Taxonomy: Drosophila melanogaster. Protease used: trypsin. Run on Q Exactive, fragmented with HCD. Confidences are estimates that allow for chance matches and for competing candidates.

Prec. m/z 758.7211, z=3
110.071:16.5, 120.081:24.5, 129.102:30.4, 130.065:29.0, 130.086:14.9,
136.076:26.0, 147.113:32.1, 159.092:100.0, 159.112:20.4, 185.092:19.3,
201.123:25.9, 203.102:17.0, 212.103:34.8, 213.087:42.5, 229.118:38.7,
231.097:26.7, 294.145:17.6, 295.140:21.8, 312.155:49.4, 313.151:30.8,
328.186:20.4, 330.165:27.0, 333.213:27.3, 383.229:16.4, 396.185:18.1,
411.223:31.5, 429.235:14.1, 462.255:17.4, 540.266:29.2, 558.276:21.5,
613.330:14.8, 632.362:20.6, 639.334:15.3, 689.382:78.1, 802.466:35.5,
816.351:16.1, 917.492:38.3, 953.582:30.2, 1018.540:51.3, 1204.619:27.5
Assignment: ETVVEVPNTTWTDIGGLESVK
Match confidence: high, 99%
Modifications: none
Error: -0.5 ppm
Intensity explained: 79%
Order taken from the database: E1-T2, V6-T10, G16-L17, S19-V20
Fragment ions: 159.092 = imm(W), 689.382 = y7, 1018.540 = y10, 312.155 = b3-H2O, 213.087 = b2-H2O, 229.118 = internal VE, 917.492 = y9, 802.466 = y8, 212.103 = internal PN, 147.113 = y1, 411.223 = b4-H2O, 313.151 = internal PNT, 129.102 = y1-H2O, 540.266 = b5-H2O, 1204.619 = y11, 333.213 = y3, 330.165 = b3, 231.097 = b2, 201.123 = internal TV, 295.140 = internal PNT-H2O, 558.276 = b5, 632.362 = y6, 328.186 = internal VVE, 462.255 = y4, 203.102 = a2, 639.334 = b6-H2O, 130.086 = y1-NH3, 429.235 = b4